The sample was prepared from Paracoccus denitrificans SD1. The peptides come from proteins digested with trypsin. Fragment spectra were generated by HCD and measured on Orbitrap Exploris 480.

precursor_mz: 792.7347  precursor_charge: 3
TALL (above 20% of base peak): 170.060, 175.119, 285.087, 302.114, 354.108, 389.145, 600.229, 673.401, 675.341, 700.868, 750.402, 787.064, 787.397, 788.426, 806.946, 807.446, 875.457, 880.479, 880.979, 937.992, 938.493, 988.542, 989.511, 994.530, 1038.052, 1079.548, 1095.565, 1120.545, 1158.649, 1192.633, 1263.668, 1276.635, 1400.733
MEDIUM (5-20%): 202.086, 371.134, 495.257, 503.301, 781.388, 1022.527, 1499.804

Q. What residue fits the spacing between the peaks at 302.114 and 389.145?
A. The spacing of 87.031 matches serine (S), whose residue mass is 87.032.

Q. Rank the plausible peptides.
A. WDSLDFIVHAIGFSDKEQLR (prob. 99%)

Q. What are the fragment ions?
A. 175.119 = y1+, 302.114 = b2+, 371.134 = b3-H2O+, 389.145 = b3+, 673.401 = y5+, 700.868 = y12++, 750.402 = y13++, 787.064 = parent-NH3+++, 787.397 = parent-NH3+++ isotope, 788.426 = y6+, 806.946 = y14++, 807.446 = y14++ isotope, 875.457 = y7+, 880.479 = y15++, 880.979 = y15++ isotope, 937.992 = y16++, 938.493 = y16++ isotope, 994.530 = y17++, 1022.527 = y8+, 1038.052 = y18++, 1079.548 = y9+, 1095.565 = y19++, 1192.633 = y10+, 1263.668 = y11+, 1400.733 = y12+, 1499.804 = y13+

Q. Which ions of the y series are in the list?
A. y1, y5, y6, y7, y8, y9, y10, y11, y12, y13, y14, y15, y16, y17, y18 and y19.

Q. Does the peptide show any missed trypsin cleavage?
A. Yes, 1: after K16.

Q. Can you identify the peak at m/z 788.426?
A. Peak at m/z 788.426, assigned y6+: the last 6 residues (DKEQLR), charge 1+.

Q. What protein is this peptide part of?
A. Enoyl-[acyl-carrier-protein] reductase [NADH] (Pden_0857, A1B0C5), residues 88 to 107.